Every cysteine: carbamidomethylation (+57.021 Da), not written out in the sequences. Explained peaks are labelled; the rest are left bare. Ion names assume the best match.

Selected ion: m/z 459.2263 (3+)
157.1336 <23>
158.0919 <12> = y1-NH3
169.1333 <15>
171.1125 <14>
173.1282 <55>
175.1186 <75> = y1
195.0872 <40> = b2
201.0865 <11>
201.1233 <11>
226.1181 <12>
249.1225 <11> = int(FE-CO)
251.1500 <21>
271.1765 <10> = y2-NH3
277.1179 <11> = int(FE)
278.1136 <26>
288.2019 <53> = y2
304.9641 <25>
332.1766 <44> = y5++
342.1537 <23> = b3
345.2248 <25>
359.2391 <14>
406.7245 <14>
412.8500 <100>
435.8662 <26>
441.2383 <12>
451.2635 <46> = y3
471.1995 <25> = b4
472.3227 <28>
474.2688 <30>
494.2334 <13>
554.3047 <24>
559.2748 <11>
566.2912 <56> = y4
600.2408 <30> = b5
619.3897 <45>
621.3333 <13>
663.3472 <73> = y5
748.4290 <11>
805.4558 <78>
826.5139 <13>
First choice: GHFEELPDYLR
Est. probability: 99%
Mods: none; Cleavages seen: 9 of 10; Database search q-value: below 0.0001; Protein: Lon protease (lon, Q9I5F9); Position in protein: 768-778; Order taken from the database: G1-H2

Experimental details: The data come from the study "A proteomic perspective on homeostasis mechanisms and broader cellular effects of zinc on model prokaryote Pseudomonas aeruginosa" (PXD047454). Taxonomy: Pseudomonas aeruginosa PAO1. The protease here was trypsin. Spectra from Q Exactive.